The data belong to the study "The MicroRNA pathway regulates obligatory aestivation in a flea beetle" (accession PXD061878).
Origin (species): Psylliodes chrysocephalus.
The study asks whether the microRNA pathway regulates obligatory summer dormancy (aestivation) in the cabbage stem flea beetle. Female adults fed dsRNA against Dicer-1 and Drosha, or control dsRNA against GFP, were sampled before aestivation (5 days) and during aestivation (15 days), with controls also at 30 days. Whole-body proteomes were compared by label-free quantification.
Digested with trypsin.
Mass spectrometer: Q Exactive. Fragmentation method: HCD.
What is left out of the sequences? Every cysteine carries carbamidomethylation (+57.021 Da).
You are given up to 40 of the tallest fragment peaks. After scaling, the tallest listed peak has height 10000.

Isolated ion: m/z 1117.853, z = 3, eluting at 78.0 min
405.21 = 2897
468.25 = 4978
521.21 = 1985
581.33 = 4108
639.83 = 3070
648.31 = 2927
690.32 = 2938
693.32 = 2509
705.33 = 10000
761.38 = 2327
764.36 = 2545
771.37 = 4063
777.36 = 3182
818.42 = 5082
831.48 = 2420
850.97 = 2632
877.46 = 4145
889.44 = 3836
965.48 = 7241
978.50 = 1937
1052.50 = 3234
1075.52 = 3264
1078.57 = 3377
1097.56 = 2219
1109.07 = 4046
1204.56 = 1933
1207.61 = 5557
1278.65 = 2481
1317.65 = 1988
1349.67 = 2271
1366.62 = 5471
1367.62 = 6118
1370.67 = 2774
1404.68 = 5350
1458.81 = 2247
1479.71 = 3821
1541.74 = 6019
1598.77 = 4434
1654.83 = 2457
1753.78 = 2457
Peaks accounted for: y4 at 405.21; y6 at 648.31; y7 at 705.33; y8 at 818.42; y9 at 965.48; y10 at 1078.57; y12 at 1370.67; y14 at 1598.77; b7 at 693.32; b8 at 764.36; b9 at 877.46; b10 at 978.50; b12 at 1207.61; b13 at 1278.65; b13²⁺ at 639.83; b14 at 1349.67; b17 at 1753.78; internal PMYE at 521.21
Peptide call: AANDAHIALTTQAAECDPMYEIFLGGWGNSK
Estimated confidence: 0.99
Molecular formula: C146H219N39O48S2 | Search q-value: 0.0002 | From protein: Farnesoic acid O-methyl transferase domain-containing protein (PSYICH_LOCUS7491, A0A9P0CVC4) | Location: 30-60 | Observed mass: 3350.537 Da